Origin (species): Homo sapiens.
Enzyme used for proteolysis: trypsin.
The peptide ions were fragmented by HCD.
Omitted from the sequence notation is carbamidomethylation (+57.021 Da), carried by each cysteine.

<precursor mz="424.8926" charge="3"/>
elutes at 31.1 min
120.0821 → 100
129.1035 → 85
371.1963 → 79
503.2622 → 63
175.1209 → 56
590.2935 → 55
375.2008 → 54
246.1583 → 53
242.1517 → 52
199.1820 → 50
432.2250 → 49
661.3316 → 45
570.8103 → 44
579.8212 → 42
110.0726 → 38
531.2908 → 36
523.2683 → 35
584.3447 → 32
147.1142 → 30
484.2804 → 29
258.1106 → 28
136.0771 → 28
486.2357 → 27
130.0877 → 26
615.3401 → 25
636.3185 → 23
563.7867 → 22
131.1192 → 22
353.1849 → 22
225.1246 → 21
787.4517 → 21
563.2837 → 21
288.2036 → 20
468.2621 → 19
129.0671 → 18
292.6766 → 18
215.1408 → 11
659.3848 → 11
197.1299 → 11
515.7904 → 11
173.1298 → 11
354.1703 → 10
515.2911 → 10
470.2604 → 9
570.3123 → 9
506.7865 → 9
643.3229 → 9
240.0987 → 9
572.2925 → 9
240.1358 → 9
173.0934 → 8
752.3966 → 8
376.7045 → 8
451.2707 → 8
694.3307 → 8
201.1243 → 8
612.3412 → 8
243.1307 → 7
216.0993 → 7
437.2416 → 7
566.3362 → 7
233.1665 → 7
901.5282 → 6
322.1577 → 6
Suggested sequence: IQELQASQEAR
Certainty: near certain
Elemental formula: C52H89N17O20
Precursor mass error: +7.1 ppm
Cleavages seen: 9 of 10
Species: Homo sapiens
Ions assigned: {"y_1": 175.1209, "y_2": 246.1583, "y_3": 375.2008, "y_4": 503.2622, "y_5": 590.2935, "y_6": 661.3316, "b_2": 242.1517, "b_3": 371.1963, "b_4": 484.2804, "b_5": 612.3412, "y_4-NH3": 486.2357, "y_4-H2O(2+)": 243.1307, "y_6-H2O": 643.3229, "b_2-NH3": 225.1246, "b_3-H2O": 353.1849, "b_3-NH3": 354.1703, "b_7-H2O": 752.3966, "a_5": 584.3447}